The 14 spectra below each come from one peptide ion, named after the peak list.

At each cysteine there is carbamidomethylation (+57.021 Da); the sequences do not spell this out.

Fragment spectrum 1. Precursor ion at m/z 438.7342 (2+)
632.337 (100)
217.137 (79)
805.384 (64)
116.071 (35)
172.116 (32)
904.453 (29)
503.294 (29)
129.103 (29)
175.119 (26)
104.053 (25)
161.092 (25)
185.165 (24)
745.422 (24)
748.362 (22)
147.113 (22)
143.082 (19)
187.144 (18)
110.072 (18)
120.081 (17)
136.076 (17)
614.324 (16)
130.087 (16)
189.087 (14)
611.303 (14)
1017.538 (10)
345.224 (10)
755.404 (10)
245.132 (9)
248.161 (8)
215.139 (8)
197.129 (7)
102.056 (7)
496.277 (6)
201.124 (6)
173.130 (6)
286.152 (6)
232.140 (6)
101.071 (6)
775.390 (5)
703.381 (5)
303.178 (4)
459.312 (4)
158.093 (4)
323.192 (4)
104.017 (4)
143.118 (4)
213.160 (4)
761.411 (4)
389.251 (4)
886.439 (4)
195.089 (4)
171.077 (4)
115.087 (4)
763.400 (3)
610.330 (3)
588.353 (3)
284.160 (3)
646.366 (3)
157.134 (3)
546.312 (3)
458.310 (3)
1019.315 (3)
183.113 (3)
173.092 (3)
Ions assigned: 175.119 -> y1 +R, 303.178 -> y2 +Q, 503.294 -> y4 +SL, 632.337 -> y5 +E, 745.422 -> y6 +I, 245.132 -> b2 +MI, 158.093 -> y1-NH3, 286.152 -> y2-NH3, 614.324 -> y5-H2O, 217.137 -> a2, 101.071 -> imm Q, 102.056 -> imm E, 104.053 -> imm M
Plausible peptides:
  MIESLQR (highly likely)
  MLESIQR (less likely)
Calculated monoisotopic mass: 875.4535 Da | Error: +0.4 ppm

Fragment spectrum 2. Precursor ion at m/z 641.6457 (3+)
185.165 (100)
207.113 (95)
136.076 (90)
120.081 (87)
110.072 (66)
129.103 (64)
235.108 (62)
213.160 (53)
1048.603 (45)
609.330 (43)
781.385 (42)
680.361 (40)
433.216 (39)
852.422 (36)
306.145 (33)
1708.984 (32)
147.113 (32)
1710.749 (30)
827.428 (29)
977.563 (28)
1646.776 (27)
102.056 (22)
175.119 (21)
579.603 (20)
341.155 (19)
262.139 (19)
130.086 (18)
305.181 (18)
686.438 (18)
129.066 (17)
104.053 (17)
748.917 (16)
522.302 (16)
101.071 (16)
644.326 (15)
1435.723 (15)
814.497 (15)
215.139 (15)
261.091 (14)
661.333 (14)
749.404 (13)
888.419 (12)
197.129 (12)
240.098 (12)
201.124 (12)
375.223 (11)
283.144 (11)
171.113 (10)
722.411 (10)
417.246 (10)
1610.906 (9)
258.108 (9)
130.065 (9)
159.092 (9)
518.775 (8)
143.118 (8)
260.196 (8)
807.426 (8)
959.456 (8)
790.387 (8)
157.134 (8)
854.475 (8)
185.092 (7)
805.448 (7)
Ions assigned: 147.113 -> y1 +K, 305.181 -> y3 +SA, 807.426 -> y7, 661.333 -> y11++, 213.160 -> b2 +IV, 129.103 -> y1-H2O, 130.086 -> y1-NH3, 201.124 -> y2-NH3, 1646.776 -> y14-CH4SO, 185.165 -> a2, 102.056 -> imm E, 104.053 -> imm M, 110.072 -> imm H, 120.081 -> imm F
Plausible peptides:
  IVMEETEFHLM(ox)LESAK (highly likely)
Calculated monoisotopic mass: 1921.9165 Da | Error: -0.7 ppm | Protein match: 3-methylcrotonyl-CoA carboxylase, putative (Tb08.10K10.840, Q57YQ4) | Residues: 180-195

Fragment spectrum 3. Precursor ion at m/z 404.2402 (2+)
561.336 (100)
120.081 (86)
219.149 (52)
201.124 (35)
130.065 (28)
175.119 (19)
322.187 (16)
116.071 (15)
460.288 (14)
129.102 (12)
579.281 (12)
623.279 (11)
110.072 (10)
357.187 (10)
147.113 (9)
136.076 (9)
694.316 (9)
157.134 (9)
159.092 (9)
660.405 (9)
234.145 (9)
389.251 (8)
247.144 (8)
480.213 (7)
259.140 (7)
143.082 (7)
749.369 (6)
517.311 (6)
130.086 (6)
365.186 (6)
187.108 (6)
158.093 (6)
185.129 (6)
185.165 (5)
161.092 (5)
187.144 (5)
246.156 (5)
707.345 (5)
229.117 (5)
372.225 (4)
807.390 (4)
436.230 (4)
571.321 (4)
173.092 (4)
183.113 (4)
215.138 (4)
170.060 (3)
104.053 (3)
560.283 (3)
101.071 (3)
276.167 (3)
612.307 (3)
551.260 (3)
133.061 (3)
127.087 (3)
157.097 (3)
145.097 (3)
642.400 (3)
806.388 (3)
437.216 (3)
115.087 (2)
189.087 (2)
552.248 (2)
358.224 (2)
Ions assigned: 175.119 -> y1 +R, 276.167 -> y2 +T, 389.251 -> y3 +L, 460.288 -> y4 +A, 561.336 -> y5 +T, 660.405 -> y6 +V, 247.144 -> b2 +FV, 158.093 -> y1-NH3, 259.140 -> y2-NH3, 372.225 -> y3-NH3, 642.400 -> y6-H2O, 219.149 -> a2, 145.097 -> int TA-CO, 157.134 -> int AL-CO, 173.092 -> int TA, 183.113 -> int VT-H2O, 185.129 -> int AL, 187.144 -> int LT-CO, 201.124 -> int VT, 215.138 -> int LT, 120.081 -> imm F
Plausible peptides:
  FVTALTR (almost certain)
Calculated monoisotopic mass: 806.4650 Da | Error: +1.0 ppm | Protein match: Malate dehydrogenase (Tb11.01.3040, Q383F3) | Residues: 153-159

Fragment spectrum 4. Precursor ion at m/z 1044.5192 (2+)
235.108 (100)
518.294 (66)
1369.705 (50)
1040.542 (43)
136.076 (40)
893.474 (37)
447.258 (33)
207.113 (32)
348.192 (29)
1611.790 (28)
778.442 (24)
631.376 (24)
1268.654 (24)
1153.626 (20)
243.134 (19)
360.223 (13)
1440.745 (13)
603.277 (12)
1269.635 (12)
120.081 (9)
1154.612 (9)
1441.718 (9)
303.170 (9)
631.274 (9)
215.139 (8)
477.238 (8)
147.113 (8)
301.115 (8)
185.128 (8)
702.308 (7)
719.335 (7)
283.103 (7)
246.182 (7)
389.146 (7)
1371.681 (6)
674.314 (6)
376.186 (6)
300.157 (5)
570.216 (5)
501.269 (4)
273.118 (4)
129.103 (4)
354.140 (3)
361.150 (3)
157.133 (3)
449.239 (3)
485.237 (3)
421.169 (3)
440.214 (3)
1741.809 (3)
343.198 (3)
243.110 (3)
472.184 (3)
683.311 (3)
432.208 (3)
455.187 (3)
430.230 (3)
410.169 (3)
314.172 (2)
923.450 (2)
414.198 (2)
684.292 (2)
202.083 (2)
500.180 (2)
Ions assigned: 147.113 -> y1 +K, 246.182 -> y2 +V, 360.223 -> y3 +N, 447.258 -> y4 +S, 518.294 -> y5 +A, 631.376 -> y6 +I, 778.442 -> y7 +F, 893.474 -> y8 +D, 1040.542 -> y9 +F, 1153.626 -> y10 +L, 1268.654 -> y11 +D, 1369.705 -> y12 +T, 1440.745 -> y13 +A, 1611.790 -> y15 +GN, 235.108 -> b2 +YA, 348.192 -> b3 +L, 477.238 -> b4 +E, 719.335 -> b7 +GNA, 129.103 -> y1-H2O, 343.198 -> y3-NH3, 430.230 -> y4-NH3, 501.269 -> y5-NH3, 631.274 -> b6-NH3, 702.308 -> b7-NH3, 207.113 -> a2, 449.239 -> a4, 157.133 -> int AL-CO, 185.128 -> int AL, 202.083 -> int SN, 215.139 -> int LE-CO, 243.110 -> int GNA, 243.134 -> int LE, 273.118 -> int ASN, 283.103 -> int EGN-H2O, 300.157 -> int LEG, 301.115 -> int EGN, 314.172 -> int ALE, 376.186 -> int DLF, 410.169 -> int FDF, 414.198 -> int LEGN, 120.081 -> imm F, 136.076 -> imm Y
Plausible peptides:
  YALEGNATDLFDFIASNVK (almost certain)
Calculated monoisotopic mass: 2087.0211 Da | Error: +1.3 ppm | Protein match: Phosphotransferase (Tb10.70.5800, Q38C41) | Residues: 121-139

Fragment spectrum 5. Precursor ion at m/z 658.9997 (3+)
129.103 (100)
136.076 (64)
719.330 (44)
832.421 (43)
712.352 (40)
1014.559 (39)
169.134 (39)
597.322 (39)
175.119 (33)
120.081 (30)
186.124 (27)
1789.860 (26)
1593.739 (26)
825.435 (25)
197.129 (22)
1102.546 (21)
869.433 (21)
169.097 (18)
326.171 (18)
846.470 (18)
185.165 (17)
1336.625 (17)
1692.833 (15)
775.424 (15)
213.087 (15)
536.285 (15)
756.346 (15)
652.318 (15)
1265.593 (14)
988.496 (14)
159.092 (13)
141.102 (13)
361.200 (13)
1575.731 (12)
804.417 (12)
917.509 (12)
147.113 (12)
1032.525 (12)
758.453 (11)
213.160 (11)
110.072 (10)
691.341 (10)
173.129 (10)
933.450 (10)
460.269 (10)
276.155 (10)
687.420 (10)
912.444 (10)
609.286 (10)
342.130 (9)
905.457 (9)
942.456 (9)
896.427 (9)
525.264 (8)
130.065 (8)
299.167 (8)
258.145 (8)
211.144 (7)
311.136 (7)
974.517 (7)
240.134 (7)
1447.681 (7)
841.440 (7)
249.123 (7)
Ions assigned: 175.119 -> y1 +R, 361.200 -> y2 +W, 460.269 -> y3 +V, 597.322 -> y4 +H, 299.167 -> y4++, 712.352 -> y5 +D, 825.435 -> y6 +I, 988.496 -> y7 +Y, 1102.546 -> y8 +N, 1265.593 -> y9 +Y, 1336.625 -> y10 +A, 1593.739 -> y12 +EQ, 1692.833 -> y13 +V, 1789.860 -> y14 +P, 186.124 -> b2 +GK, 1447.681 -> y11-NH3, 1575.731 -> y12-H2O, 169.097 -> b2-NH3, 326.171 -> int PVE, 525.264 -> int PVEQA, 110.072 -> imm H, 136.076 -> imm Y, 159.092 -> imm W
Plausible peptides:
  GKPVEQAYNYIDHVWR (almost certain)
Calculated monoisotopic mass: 1973.9748 Da | Error: +1.3 ppm | Protein match: GRAM domain-containing protein (Tb09.160.5200, Q38EN1) | Residues: 266-281

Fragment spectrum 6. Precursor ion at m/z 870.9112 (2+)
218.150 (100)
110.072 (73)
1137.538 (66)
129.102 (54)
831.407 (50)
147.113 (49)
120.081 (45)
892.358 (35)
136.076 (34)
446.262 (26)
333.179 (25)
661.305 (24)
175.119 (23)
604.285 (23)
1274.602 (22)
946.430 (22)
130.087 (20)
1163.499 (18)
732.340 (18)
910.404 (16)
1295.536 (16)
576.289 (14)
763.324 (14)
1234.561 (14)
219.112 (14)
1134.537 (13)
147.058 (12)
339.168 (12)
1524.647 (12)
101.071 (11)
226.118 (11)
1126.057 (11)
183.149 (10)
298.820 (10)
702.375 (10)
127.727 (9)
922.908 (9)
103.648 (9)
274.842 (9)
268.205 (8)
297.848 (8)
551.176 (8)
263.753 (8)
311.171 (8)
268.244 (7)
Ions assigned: 147.113 -> y1 +K, 218.150 -> y2 +A, 333.179 -> y3 +D, 446.262 -> y4 +L, 910.404 -> y8, 1137.538 -> y11 +GAV, 1274.602 -> y12 +H, 339.168 -> b3 +(pyro)-QNI, 604.285 -> b5 +QH, 661.305 -> b6 +G, 732.340 -> b7 +A, 831.407 -> b8 +V, 946.430 -> b9 +D, 129.102 -> y1-H2O, 130.087 -> y1-NH3, 1163.499 -> b11-NH3, 311.171 -> a3, 576.289 -> a5, 101.071 -> imm Q, 110.072 -> imm H, 120.081 -> imm F
Plausible peptides:
  (pyro)-QNIQHGAVDFSDLDAK (almost certain)
Calculated monoisotopic mass: 1739.8115 Da | Error: -2.1 ppm | Protein match: CAP/Srv2p (Tb10.6k15.1160, Q38A49) | Residues: 63-78

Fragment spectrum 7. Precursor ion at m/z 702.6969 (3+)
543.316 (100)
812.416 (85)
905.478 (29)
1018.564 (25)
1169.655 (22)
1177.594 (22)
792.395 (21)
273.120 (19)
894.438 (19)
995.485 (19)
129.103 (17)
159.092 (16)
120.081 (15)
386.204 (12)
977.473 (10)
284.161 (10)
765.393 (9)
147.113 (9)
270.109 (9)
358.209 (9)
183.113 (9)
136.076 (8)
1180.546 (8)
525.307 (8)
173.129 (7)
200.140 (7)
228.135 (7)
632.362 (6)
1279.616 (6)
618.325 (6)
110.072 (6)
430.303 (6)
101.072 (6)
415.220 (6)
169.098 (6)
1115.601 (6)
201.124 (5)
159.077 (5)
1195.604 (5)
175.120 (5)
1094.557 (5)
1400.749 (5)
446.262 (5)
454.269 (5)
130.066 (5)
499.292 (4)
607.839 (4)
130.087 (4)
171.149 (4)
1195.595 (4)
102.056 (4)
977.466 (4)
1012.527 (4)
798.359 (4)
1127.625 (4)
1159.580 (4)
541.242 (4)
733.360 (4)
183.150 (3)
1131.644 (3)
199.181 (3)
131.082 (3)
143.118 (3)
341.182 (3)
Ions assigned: 147.113 -> y1 +K, 446.262 -> y4 +PTT, 543.316 -> y5 +P, 812.416 -> y8 +PGD, 1012.527 -> y10 +TV, 618.325 -> b5, 765.393 -> b6 +F, 894.438 -> b7 +E, 995.485 -> b8 +T, 1094.557 -> b9 +V, 1195.595 -> b10 +T, 129.103 -> y1-H2O, 130.087 -> y1-NH3, 525.307 -> y5-H2O, 977.473 -> b8-H2O, 1177.594 -> b10-H2O, 173.129 -> int TV-CO, 183.113 -> int TV-H2O, 200.140 -> int LN-CO, 201.124 -> int TV, 228.135 -> int LN, 270.109 -> int PGD, 102.056 -> imm E, 120.081 -> imm F
Plausible peptides:
  KLNDFFETVTVPGDPPTTK (almost certain)
Calculated monoisotopic mass: 2105.0681 Da | Error: +0.4 ppm | Protein match: Protein phosphatase 1, regulatory subunit, putative (Tb05.29K2.820, Q57VV4) | Residues: 135-153

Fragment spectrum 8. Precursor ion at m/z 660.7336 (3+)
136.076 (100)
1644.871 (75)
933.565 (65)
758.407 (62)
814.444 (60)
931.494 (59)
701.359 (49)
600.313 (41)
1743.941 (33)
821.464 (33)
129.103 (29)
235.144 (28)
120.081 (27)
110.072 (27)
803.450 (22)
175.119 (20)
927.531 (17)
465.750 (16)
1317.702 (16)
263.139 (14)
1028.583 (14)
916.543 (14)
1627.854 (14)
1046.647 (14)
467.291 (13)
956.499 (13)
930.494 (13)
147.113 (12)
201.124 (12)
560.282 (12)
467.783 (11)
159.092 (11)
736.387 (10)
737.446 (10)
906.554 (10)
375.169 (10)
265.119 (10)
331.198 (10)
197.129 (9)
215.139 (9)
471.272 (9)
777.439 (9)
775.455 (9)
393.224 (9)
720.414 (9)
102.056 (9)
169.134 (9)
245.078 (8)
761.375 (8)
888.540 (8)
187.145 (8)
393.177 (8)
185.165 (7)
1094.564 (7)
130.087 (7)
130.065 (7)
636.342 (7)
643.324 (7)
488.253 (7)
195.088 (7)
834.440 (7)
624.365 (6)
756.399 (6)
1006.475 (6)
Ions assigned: 175.119 -> y1 +R, 624.365 -> y5, 737.446 -> y6 +L, 933.565 -> y8 +PV, 467.291 -> y8++, 1046.647 -> y9 +L, 720.414 -> b6, 821.464 -> b7 +T, 467.783 -> b8++ +I, 803.450 -> b7-H2O, 916.543 -> b8-H2O, 110.072 -> imm H
Plausible peptides:
  KLNNIHTILPVLNHVVR (highly likely)
Calculated monoisotopic mass: 1979.1792 Da | Error: -0.1 ppm | Protein match: Chaperonin HSP60, mitochondrial (HSP60, Q37683) | Residues: 233-249

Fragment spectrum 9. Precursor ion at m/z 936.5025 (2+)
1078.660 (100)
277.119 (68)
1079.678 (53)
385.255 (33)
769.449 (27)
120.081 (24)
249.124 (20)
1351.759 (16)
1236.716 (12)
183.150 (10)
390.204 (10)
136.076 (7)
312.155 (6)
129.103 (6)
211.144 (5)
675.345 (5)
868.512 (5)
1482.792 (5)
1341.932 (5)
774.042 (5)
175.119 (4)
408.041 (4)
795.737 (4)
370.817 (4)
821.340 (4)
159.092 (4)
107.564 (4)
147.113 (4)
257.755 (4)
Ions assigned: 175.119 -> y1 +R, 385.255 -> y3 +PI, 769.449 -> y7, 868.512 -> y8 +V, 1078.660 -> y10 +PI, 1236.716 -> y12 +GT, 1351.759 -> y13 +D, 1482.792 -> y14 +M, 277.119 -> b2 +FE, 390.204 -> b3 +I, 249.124 -> a2, 183.150 -> int PI-CO, 211.144 -> int PI, 120.081 -> imm F
Plausible peptides:
  FEIMDGTPIVGEVVPIR (almost certain)
Calculated monoisotopic mass: 1870.9863 Da | Error: +2.2 ppm | Protein match: Vacuolar sorting-associated protein-like, putative (Tb11.01.1770, Q383S8) | Residues: 264-280

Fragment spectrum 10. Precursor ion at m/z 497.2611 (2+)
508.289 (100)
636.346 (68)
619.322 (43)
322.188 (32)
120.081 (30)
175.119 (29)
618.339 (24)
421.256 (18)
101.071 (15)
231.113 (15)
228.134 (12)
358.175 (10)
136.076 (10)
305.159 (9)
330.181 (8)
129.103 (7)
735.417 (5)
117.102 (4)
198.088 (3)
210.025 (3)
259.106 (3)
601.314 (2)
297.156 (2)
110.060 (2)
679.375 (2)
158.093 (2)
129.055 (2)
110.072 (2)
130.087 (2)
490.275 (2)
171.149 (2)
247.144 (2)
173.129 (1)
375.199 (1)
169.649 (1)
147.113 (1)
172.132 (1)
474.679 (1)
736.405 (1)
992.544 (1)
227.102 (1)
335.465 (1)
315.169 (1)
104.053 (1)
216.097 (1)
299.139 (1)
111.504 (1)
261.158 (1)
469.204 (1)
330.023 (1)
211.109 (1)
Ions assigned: 175.119 -> y1 +R, 322.188 -> y2 +F, 421.256 -> y3 +V, 508.289 -> y4 +S, 636.346 -> y5 +Q, 735.417 -> y6 +V, 259.106 -> b2 +(pyro)-QF, 358.175 -> b3 +V, 158.093 -> y1-NH3, 305.159 -> y2-NH3, 490.275 -> y4-H2O, 618.339 -> y5-H2O, 619.322 -> y5-NH3, 469.204 -> b4-NH3, 231.113 -> a2, 330.181 -> a3, 198.088 -> int QS-H2O, 216.097 -> int QS, 228.134 -> int VQ, 247.144 -> int FV, 297.156 -> int VQS-H2O, 315.169 -> int VQS, 101.071 -> imm Q, 120.081 -> imm F
Plausible peptides:
  (pyro)-QFVQSVFR (almost certain)
Calculated monoisotopic mass: 992.5080 Da | Error: -0.3 ppm | Protein match: Glucose-6-phosphate isomerase, glycosomal (PGI, P13377) | Residues: 127-134

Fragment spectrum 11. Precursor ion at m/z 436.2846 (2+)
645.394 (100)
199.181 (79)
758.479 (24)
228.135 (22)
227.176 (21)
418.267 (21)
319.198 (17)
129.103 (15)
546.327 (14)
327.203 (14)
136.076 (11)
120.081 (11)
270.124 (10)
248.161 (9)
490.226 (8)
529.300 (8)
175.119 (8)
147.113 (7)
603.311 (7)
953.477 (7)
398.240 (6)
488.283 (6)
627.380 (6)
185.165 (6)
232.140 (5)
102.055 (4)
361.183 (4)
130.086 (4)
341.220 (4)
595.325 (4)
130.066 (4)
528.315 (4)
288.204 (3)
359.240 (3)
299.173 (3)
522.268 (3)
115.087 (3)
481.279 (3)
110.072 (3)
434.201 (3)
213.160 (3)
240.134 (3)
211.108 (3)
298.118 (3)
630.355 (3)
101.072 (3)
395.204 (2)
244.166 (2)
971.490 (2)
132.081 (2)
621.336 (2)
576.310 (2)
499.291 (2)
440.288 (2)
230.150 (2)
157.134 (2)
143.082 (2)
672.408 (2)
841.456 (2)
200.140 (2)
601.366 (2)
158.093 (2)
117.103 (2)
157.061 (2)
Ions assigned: 147.113 -> y1 +K, 248.161 -> y2 +T, 319.198 -> y3 +A, 418.267 -> y4 +V, 546.327 -> y5 +Q, 645.394 -> y6 +V, 758.479 -> y7 +I, 227.176 -> b2 +II, 129.103 -> y1-H2O, 130.086 -> y1-NH3, 230.150 -> y2-H2O, 528.315 -> y5-H2O, 529.300 -> y5-NH3, 627.380 -> y6-H2O, 199.181 -> a2, 185.165 -> int IV-CO, 200.140 -> int VQ-CO, 213.160 -> int IV, 228.135 -> int VQ, 299.173 -> int QVA, 327.203 -> int VQV, 341.220 -> int IVQ, 398.240 -> int VQVA, 440.288 -> int IVQV, 101.072 -> imm Q
Plausible peptides:
  IIVQVATK (almost certain)
Calculated monoisotopic mass: 870.5539 Da | Error: +0.9 ppm | Protein match: Clathrin heavy chain (Tb10.70.0830, Q38B01) | Residues: 696-703

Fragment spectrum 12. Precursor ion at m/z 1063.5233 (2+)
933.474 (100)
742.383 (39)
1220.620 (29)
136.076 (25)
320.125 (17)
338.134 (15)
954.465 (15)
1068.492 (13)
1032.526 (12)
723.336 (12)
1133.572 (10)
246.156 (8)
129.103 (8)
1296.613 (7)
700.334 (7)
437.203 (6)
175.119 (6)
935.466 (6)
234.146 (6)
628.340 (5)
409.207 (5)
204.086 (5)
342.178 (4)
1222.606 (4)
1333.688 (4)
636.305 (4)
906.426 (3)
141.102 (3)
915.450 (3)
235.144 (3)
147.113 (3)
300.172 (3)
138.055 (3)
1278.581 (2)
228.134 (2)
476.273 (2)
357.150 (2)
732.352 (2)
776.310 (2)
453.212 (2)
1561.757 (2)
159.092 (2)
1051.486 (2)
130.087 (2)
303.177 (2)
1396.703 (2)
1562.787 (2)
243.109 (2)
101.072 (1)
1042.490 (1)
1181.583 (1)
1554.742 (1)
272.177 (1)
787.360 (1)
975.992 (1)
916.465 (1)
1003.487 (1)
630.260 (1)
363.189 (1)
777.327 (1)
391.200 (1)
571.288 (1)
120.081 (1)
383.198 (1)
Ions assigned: 147.113 -> y1 +K, 234.146 -> y2 +S, 363.189 -> y3 +E, 476.273 -> y4 +L, 636.305 -> y5 +C, 723.336 -> y6 +S, 933.474 -> y8 +PL, 1032.526 -> y9 +V, 1133.572 -> y10 +T, 1220.620 -> y11 +S, 1333.688 -> y12 +L, 338.134 -> b3 +SSY, 437.203 -> b4 +V, 906.426 -> b8, 129.103 -> y1-H2O, 130.087 -> y1-NH3, 915.450 -> y8-H2O, 320.125 -> b3-H2O, 776.310 -> b7-NH3, 409.207 -> a4, 228.134 -> int VQ, 243.109 -> int QN, 342.178 -> int VQN, 357.150 -> int QNN, 391.200 -> int YVQ, 571.288 -> int PLSCL, 700.334 -> int PLSCLE, 101.072 -> imm Q, 136.076 -> imm Y
Plausible peptides:
  SSYVQNNLSTVPLSCLESK (almost certain)
Calculated monoisotopic mass: 2125.0361 Da | Error: -1.9 ppm | Protein match: non-specific serine/threonine protein kinase (25N14.205, Q586J4) | Residues: 281-299

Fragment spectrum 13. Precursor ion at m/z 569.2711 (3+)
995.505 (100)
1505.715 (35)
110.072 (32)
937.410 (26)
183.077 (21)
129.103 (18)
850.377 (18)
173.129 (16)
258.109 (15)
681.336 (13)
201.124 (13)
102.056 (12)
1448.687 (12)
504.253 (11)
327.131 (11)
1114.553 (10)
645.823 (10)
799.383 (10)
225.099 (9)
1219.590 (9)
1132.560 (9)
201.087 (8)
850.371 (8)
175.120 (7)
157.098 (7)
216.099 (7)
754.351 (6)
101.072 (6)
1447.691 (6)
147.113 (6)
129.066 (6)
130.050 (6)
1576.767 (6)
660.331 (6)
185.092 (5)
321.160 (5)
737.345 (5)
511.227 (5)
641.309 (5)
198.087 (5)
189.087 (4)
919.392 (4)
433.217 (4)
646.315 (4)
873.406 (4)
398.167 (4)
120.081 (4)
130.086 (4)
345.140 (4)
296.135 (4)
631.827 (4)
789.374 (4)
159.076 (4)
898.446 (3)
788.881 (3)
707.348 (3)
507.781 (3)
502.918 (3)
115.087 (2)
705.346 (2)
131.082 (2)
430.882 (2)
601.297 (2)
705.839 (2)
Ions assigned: 175.120 -> y1 +R, 433.217 -> y4 +GNS, 504.253 -> y5 +A, 641.309 -> y6 +H, 321.160 -> y6++, 799.383 -> y8 +AS, 898.446 -> y9 +V, 995.505 -> y10 +P, 1132.560 -> y11 +H, 1219.590 -> y12 +S, 645.823 -> y13++ +A, 681.336 -> y14++ +A, 1448.687 -> y15 +S, 1505.715 -> y16 +G, 1576.767 -> y17 +A, 788.881 -> y17++, 130.050 -> b1 +(ac)-S, 201.087 -> b2 +A, 258.109 -> b3 +G, 345.140 -> b4 +S, 1114.553 -> y11-H2O, 601.297 -> y12-H2O++, 183.077 -> b2-H2O, 327.131 -> b4-H2O, 398.167 -> b5-H2O, 102.056 -> a1, 101.072 -> int AG-CO, 129.066 -> int AG, 131.082 -> int SA-CO, 159.076 -> int SA, 198.087 -> int AGS-H2O, 216.099 -> int AGS, 225.099 -> int SH, 296.135 -> int ASH, 110.072 -> imm H
Plausible peptides:
  (ac)-SAGSAASHPVASHAGNSR (almost certain)
Calculated monoisotopic mass: 1704.7928 Da | Error: -0.8 ppm | Protein match: Uncharacterized protein (Tb11.01.2230, Q383N3) | Residues: 2-19

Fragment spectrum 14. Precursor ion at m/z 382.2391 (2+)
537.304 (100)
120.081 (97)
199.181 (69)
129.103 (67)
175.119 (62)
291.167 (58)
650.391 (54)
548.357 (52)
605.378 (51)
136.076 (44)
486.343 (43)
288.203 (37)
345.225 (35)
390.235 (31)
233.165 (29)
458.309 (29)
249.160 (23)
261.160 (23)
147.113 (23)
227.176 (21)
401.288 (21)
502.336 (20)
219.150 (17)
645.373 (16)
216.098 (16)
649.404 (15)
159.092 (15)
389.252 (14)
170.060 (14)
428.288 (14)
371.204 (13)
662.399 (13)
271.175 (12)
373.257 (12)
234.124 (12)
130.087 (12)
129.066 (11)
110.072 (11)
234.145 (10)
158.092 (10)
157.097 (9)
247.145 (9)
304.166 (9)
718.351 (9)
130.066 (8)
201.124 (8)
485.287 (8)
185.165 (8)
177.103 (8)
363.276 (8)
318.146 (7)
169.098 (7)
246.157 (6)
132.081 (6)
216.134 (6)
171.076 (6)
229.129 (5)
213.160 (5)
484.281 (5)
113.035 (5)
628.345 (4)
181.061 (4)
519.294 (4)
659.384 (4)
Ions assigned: 147.113 -> y1 +K, 234.145 -> y2 +S, 291.167 -> y3 +G, 390.235 -> y4 +V, 537.304 -> y5 +F, 650.391 -> y6 +L, 227.176 -> b2 +IL, 129.103 -> y1-H2O, 130.087 -> y1-NH3, 216.134 -> y2-H2O, 519.294 -> y5-H2O, 199.181 -> a2, 304.166 -> int FVG, 120.081 -> imm F
Plausible peptides:
  ILFVGSK (almost certain)
Calculated monoisotopic mass: 762.4640 Da | Error: -0.4 ppm | Protein match: Signal recognition particle subunit SRP72 (Tb10.61.0850, Q387W1) | Residues: 31-37

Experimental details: Organism(s): Trypanosoma brucei. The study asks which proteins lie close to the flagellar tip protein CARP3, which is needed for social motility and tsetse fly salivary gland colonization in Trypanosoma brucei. Proteins were digested with trypsin. Spectrometer: Q Exactive. Where isotope peaks gave a fragment's charge, it was converted to its singly charged m/z.